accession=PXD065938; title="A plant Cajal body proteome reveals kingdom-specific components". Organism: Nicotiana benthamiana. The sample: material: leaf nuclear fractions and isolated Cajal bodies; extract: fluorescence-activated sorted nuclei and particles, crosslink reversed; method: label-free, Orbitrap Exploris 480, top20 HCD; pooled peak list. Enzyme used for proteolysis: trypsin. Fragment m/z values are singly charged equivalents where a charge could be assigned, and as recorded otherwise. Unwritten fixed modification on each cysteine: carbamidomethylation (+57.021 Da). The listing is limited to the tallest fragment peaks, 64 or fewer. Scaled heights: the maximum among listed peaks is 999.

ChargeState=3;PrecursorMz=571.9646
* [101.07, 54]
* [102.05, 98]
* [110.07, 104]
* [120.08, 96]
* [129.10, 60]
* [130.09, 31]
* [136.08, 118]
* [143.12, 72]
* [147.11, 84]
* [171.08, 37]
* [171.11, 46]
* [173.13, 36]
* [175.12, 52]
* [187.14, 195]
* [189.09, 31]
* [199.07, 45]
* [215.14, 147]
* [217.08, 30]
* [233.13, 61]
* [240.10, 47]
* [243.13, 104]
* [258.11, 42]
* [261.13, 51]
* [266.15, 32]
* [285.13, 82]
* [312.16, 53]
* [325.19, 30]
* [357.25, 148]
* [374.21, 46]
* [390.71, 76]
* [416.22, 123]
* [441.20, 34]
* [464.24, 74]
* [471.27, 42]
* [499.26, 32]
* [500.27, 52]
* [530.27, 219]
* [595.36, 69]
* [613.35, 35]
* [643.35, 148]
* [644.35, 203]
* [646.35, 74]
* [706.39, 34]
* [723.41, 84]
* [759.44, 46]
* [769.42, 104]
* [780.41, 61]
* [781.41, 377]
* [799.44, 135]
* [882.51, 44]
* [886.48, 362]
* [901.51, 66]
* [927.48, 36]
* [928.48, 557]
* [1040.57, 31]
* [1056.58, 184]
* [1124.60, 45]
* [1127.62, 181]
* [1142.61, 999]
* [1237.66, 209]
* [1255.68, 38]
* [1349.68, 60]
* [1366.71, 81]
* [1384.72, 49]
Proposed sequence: ESLEQAGIYQTHPLK
Probability correct: 0.99
Mods: none | Elemental formula: C76H120N20O25 | Calculated monoisotopic mass: 1712.8733 Da | Backbone bonds with an ion: 10 of 14 | Neutral mass: 1712.872 Da | Order not fixed by the main ion series: E1-S2, G7-I8, T11-H12, P13-L14
Marked peaks:
* [101.07, 54] "imm(Q)"
* [102.05, 98] "a1"
* [110.07, 104] "imm(H)"
* [120.08, 96] "unassigned"
* [129.10, 60] "y1-H2O"
* [130.09, 31] "y1-NH3"
* [136.08, 118] "imm(Y)"
* [143.12, 72] "unassigned"
* [147.11, 84] "y1"
* [171.08, 37] "unassigned"
* [171.11, 46] "unassigned"
* [173.13, 36] "unassigned"
* [175.12, 52] "unassigned"
* [187.14, 195] "unassigned"
* [189.09, 31] "a2"
* [199.07, 45] "b2-H2O"
* [215.14, 147] "unassigned"
* [217.08, 30] "b2"
* [233.13, 61] "unassigned"
* [240.10, 47] "unassigned"
* [243.13, 104] "unassigned"
* [258.11, 42] "unassigned"
* [261.13, 51] "unassigned"
* [266.15, 32] "unassigned"
* [285.13, 82] "unassigned"
* [312.16, 53] "b3-H2O"
* [325.19, 30] "unassigned"
* [357.25, 148] "y3"
* [374.21, 46] "unassigned"
* [390.71, 76] "unassigned"
* [416.22, 123] "unassigned"
* [441.20, 34] "b4-H2O"
* [464.24, 74] "unassigned"
* [471.27, 42] "unassigned"
* [499.26, 32] "unassigned"
* [500.27, 52] "unassigned"
* [530.27, 219] "unassigned"
* [595.36, 69] "y5"
* [613.35, 35] "unassigned"
* [643.35, 148] "unassigned"
* [644.35, 203] "unassigned"
* [646.35, 74] "unassigned"
* [706.39, 34] "y6-NH3"
* [723.41, 84] "y6"
* [759.44, 46] "unassigned"
* [769.42, 104] "unassigned"
* [780.41, 61] "unassigned"
* [781.41, 377] "unassigned"
* [799.44, 135] "unassigned"
* [882.51, 44] "unassigned"
* [886.48, 362] "y7"
* [901.51, 66] "unassigned"
* [927.48, 36] "unassigned"
* [928.48, 557] "unassigned"
* [1040.57, 31] "unassigned"
* [1056.58, 184] "y9"
* [1124.60, 45] "unassigned"
* [1127.62, 181] "y10"
* [1142.61, 999] "unassigned"
* [1237.66, 209] "y11-H2O"
* [1255.68, 38] "y11"
* [1349.68, 60] "unassigned"
* [1366.71, 81] "y12-H2O"
* [1384.72, 49] "y12"